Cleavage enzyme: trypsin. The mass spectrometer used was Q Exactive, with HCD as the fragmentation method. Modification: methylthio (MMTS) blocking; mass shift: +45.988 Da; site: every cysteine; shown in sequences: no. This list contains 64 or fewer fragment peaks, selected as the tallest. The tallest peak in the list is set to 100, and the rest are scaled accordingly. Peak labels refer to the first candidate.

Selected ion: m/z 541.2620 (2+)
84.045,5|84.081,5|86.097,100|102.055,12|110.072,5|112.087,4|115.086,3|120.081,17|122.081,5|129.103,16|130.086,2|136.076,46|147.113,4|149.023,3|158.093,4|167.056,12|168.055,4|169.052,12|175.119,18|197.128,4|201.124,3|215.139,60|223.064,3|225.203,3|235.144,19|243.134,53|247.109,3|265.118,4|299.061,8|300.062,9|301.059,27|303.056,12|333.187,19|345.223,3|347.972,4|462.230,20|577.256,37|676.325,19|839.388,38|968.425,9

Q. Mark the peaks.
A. 84.045 (immonium E-H2O); 86.097 (immonium L/I); 102.055 (immonium E); 112.087 (immonium R-NH3); 136.076 (immonium Y); 158.093 (y1-NH3); 175.119 (y1); 215.139 (a2); 243.134 (b2); 333.187 (y3); 462.230 (y4); 577.256 (y5); 676.325 (y6); 839.388 (y7); 968.425 (y8)

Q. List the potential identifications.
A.
1. IEYVDETGR | 0.99